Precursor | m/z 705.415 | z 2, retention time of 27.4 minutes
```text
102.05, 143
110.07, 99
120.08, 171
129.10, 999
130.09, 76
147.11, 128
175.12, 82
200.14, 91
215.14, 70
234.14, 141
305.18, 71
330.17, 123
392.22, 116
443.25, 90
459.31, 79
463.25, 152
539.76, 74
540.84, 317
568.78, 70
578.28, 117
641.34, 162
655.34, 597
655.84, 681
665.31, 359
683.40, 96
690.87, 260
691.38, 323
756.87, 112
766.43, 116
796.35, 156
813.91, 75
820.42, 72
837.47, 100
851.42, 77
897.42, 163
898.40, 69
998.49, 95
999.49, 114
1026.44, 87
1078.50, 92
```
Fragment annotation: 175.12 [y(1) +R]; 540.84 [y(10)^2]; 215.14 [b(2) +TL]; 330.17 [b(3) +D]; 443.25 [b(4) +L]; 766.43 [y(7)-NH3]; 837.47 [y(8)-NH3]
Call: TLDLIAPIGRGQR
ID confidence: 90%
Close rivals: none found
Bonds covered: 4 of 12 | From protein: Transcription termination factor Rho (rho, B2UQ10) | Protein positions: 398-410 | Species: Akkermansia muciniphila

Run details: Sample organism: Akkermansia muciniphila ATCC BAA-835. Sample details: strain: MucT (ATCC BAA-835); material: cells; medium: basal medium; treatment: vehicle control; time: 12 h. The protease used was trypsin. Acquisition: HCD on Orbitrap Exploris 480.